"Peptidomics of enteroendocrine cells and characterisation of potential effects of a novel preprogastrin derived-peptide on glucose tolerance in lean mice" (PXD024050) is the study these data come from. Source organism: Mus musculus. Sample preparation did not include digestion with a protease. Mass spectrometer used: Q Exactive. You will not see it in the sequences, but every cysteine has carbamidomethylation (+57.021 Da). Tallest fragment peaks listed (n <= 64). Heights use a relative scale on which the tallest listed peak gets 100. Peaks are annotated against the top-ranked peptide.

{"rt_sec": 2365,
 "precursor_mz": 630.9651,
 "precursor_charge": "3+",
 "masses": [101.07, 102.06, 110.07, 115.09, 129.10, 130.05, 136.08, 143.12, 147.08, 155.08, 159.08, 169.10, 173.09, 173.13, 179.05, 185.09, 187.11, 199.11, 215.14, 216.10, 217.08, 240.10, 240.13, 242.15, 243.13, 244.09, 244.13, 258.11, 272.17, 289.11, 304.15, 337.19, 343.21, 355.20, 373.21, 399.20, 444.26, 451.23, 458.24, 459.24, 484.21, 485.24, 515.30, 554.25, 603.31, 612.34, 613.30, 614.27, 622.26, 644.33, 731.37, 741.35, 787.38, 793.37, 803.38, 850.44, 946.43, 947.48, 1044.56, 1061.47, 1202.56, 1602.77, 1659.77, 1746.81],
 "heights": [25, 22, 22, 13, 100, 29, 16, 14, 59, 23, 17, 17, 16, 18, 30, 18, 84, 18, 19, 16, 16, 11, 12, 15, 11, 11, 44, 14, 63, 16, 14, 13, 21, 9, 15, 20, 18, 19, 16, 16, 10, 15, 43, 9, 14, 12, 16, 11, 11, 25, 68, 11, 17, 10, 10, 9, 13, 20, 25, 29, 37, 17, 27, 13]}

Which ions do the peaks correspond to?
- y2, 187.11
- y3, 343.21
- y4, 444.26
- y5, 515.30
- y6, 644.33
- y7, 731.37
- y12, 1202.56
- y17, 1602.77
- y18, 1659.77
- y19, 1746.81
- b4, 289.11
- y2-H2O, 169.10
- y17-NH3²⁺, 793.37
- internal SGA, 216.10
- internal EATR, 458.24
- E immonium, 102.06

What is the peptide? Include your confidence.
- GSSGGSGAKPSDTASEATRPA (prob. 0.99)

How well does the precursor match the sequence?
The m/z should be 630.9644 in theory, so the error is +1.0 ppm.